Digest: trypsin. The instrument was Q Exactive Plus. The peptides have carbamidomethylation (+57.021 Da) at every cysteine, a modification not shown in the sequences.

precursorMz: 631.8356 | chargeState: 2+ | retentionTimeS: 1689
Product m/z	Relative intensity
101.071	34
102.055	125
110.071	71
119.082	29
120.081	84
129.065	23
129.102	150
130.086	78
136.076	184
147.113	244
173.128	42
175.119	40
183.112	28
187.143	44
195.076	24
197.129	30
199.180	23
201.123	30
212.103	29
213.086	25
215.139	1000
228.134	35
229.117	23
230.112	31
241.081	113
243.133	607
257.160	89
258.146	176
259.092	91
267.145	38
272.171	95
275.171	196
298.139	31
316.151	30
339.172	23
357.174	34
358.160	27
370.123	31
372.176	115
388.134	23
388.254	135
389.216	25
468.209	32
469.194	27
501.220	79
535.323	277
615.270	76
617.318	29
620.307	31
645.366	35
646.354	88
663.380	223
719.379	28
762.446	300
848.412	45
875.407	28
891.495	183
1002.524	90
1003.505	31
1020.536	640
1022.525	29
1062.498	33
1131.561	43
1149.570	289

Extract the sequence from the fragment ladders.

A neutral mass of 1261.657 Da follows from the precursor at m/z 631.8356 with charge 2+.

y series, read from the C-terminus, beginning at water plus a proton (19.018):
y1 147.113: +128.095 = K
y2 275.171: +128.058 = Q
y3 388.254: +113.083 = L/I
y4 535.323: +147.069 = F
y5 663.380: +128.057 = Q
y6 762.446: +99.066 = V
y7 891.495: +129.049 = E
y8 1020.536: +129.041 = E
y9 1149.570: +129.034 = E
Difference between MH+ and the last y ion: 113.09 = L/I

b ions in order from the N-terminus, measured from a proton (1.007):
b2 243.133: +242.126 = maybe E + L/I, or K + N; order not shown
b3 372.176: +129.043 = E
b4 501.220: +129.044 = E
b? 875.407: +374.187 = a gap, left open
Subtract the last b ion from the whole peptide (MH+, less water): 369.25 = a gap, left open

The peptide in the match is IEEEVQFIQK, at 1261.655 Da by calculation. The steps do not tell L from I, so the letters chosen there are not shown by the ladders.

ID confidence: high, 99%
Ions assigned: immonium Q (101.071), immonium E (102.055), immonium F (120.081), y1-18 (129.102), y1-17 (130.086), y1 (147.113), internal EV-28 (201.123), a2 (215.139), internal VQ (228.134), internal EV (229.117), internal EE-18 (241.081), b2 (243.133), y2-18 (257.160), y2-17 (258.146), internal EE (259.092), y2 (275.171), internal EVQ (357.174), internal EEV (358.160), internal EEE-18 (370.123), b3 (372.176), internal EEE (388.134), y3 (388.254), internal QFI (389.216), b4 (501.220), y4 (535.323), y5-17 (646.354), y5 (663.380), y6 (762.446), b7 (875.407), y7 (891.495), y8-18 (1002.524), y8-17 (1003.505), y8 (1020.536), y9-18 (1131.561), y9 (1149.570)